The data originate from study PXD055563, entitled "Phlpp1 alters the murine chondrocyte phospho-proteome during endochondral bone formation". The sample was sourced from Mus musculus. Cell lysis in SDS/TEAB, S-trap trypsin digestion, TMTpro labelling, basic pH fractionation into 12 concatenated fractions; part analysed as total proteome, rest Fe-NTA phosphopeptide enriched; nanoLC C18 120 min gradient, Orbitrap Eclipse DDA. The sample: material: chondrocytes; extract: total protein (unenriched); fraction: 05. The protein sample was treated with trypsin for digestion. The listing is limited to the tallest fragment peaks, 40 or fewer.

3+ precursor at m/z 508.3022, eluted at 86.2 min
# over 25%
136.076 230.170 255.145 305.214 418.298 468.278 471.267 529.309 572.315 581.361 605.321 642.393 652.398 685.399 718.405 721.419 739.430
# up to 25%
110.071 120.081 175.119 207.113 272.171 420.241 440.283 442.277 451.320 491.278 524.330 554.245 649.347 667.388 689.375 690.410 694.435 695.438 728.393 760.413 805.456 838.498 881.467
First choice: [TMTpro]-LYASVLTAQPR - 0.99
Mods: a TMTpro tag on the N-terminus | Mass error: +0.5 ppm | Explained intensity: 49% | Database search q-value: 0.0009 | Cleavage: one end was not made by the enzyme
Fragment matches: imm Y at 136.076; y1 at 175.119; y2-17 at 255.145; y2 at 272.171; tag ion at 305.214; b1 at 418.298; y4 at 471.267; y5 at 572.315; b2 at 581.361; b3 at 652.398; y6-18 at 667.388; y6 at 685.399; b4-18 at 721.419; b4 at 739.430; b5 at 838.498